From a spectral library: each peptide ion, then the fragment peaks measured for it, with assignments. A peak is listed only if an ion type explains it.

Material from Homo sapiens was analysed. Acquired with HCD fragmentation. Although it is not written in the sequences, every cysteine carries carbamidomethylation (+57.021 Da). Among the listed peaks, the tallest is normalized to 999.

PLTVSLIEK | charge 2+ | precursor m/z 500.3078
129.1025=55 y1-H2O+
130.0867=39 y1-NH3+
147.1130=79 y1+
173.1287=11 int TV-CO
183.1495=868 a2+
201.1236=26 int TV
211.1444=444 b2+
215.1397=35 int LT
258.1453=67 y2-H2O+
276.1555=59 y2+
294.1820=57 b3-H2O+
312.1920=108 b3+
314.2089=14 int LTV
389.2394=66 y3+
393.2503=45 b4-H2O+
401.2388=25 int LTVS
411.2590=12 b4+
491.3032=92 prec-H2O++
502.3224=14 y4+
589.3577=176 y5+
593.3642=26 b6-H2O+
688.4250=180 y6+
771.4613=29 y7-H2O+
789.4726=999 y7+
884.5422=50 y8-H2O+
902.5532=208 y8+
Certainty: 99%

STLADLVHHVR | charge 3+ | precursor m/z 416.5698
110.0723=207 immonium H
157.1096=16 y1-H2O+
157.1346=128 int LA-CO
158.0939=30 y1-NH3+
161.0931=252 a2+
171.0775=90 b2-H2O+
175.1201=340 y1+
185.1298=95 int LA
185.1659=54 int LV-CO
187.0726=19 int AD
187.1454=147 int TL-CO
189.0883=210 b2+
197.1299=116 int TL-H2O
201.1247=109 int DL-CO
206.1288=27 y3++
209.1420=26 int VH-CO
213.1612=28 int LV
215.1406=34 int TL
229.1196=77 int DL
237.1361=76 int VH
274.1892=208 y2+
274.6580=299 y4++
275.1266=63 int HH
284.1620=84 b3-H2O+
300.1573=472 int LAD
324.1925=92 y5++
328.1893=26 int DLV
350.2227=26 int LVH
374.1951=39 int VHH
380.7346=155 y6++
394.2206=59 y3-NH3+
399.2282=49 int ADLV
411.2486=598 y3+
413.2431=57 int LADL
438.2488=163 y7++
473.2641=16 int VHHV
473.7677=319 y8++
521.8004=15 y9-NH3++
530.3100=124 y9++
531.2807=47 y4-NH3+
548.3089=999 y4+
647.3768=354 y5+
760.4626=132 y6+
858.4720=16 y7-NH3+
875.4899=153 y7+
946.5270=75 y8+
Certainty: 99%

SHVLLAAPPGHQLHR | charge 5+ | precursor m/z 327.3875
101.0714=30 immonium Q
110.0717=260 immonium H
112.0873=15 immonium R-NH3
115.0870=341 int AA-CO
141.1024=127 int AP-CO
143.0817=151 int AA
155.0818=16 int PG
157.1337=48 int LA-CO
158.0925=15 y1-NH3+
167.0930=34 int GH-CO
169.0974=57 int AP
175.1192=238 y1+
185.1287=52 int LA
195.0880=69 int GH
197.1037=33 a2+
207.0881=17 b2-H2O+
225.0985=680 b2+
237.1349=16 int HV
268.6494=25 y4-NH3++
282.1564=47 y7+++
292.1408=52 int PGH
296.1714=18 a3+
306.1561=49 b3-H2O+
312.1778=112 y2+
314.5071=484 y8+++
324.1669=867 b3+
345.6937=232 y5++
365.6917=21 y6-NH3++
374.2043=169 y6++
389.1938=52 int PPGH
409.2554=41 a4+
414.2184=61 y7-NH3++
420.1989=36 int PGHQ
422.7308=999 y7++
425.2619=122 y3+
437.2513=402 b4+
471.2572=560 y8++
517.2524=20 int PPGHQ
533.2836=17 int PGHQL
536.2917=25 y4-NH3+
550.3361=79 b5+
553.3215=169 y4+
621.3738=34 b6+
630.3361=14 int PPGHQL
670.3428=28 int PGHQLH
690.3810=46 y5+
747.4022=116 y6+
844.4549=170 y7+
Certainty: 99%